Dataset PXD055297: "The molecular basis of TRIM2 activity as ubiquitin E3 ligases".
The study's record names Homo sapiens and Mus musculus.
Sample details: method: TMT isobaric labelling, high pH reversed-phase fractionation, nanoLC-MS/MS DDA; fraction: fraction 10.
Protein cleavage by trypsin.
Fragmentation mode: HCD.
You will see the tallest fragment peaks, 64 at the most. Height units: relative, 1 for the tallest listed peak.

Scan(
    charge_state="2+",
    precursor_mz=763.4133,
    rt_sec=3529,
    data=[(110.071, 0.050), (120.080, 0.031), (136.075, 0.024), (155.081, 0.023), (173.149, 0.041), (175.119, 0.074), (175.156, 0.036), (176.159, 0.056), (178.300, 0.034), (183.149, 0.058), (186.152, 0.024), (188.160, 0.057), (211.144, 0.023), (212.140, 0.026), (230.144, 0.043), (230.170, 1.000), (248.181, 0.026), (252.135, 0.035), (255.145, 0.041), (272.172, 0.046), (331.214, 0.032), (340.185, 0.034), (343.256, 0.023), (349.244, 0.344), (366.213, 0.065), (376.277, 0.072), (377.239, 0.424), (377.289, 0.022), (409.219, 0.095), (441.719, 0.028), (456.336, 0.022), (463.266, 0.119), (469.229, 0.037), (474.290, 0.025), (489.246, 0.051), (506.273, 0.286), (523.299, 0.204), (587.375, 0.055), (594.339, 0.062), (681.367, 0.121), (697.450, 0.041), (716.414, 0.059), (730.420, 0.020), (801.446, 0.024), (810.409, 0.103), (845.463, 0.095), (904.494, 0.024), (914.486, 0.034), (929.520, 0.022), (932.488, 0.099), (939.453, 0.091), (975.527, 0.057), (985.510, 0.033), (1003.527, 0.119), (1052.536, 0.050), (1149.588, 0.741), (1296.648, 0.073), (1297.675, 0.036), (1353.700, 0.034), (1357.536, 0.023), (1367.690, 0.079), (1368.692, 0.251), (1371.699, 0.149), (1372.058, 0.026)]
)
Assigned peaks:
* 120.080 = imm. F
* 155.081 = internal-PG
* 175.119 = y1
* 183.149 = internal-PL-28
* 211.144 = internal-PL
* 230.170 = cleaved tag
* 252.135 = internal-PPG
* 255.145 = y2-17
* 272.172 = y2
* 340.185 = internal-PLE
* 349.244 = a1
* 377.239 = b1
* 409.219 = y4-17
* 469.229 = internal-PLEE
* 474.290 = b2
* 506.273 = y5-17
* 523.299 = y5
* 587.375 = b3
* 594.339 = y6
* 681.367 = y7
* 716.414 = b4
* 810.409 = y8
* 845.463 = b5
* 904.494 = a6
* 914.486 = b6-18
* 932.488 = b6
* 939.453 = y9
* 975.527 = a7
* 985.510 = b7-18
* 1003.527 = b7
* 1052.536 = y10
* 1149.588 = y11
Candidate: (tmt)-FPLEESAPPGPR (0.99)
Modifications: a TMT 6/10/11-plex tag on the N-terminus
Theoretical neutral mass: 1524.8139 Da
Bonds covered: 9 of 11
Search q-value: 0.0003
Order taken from the database: P8-G10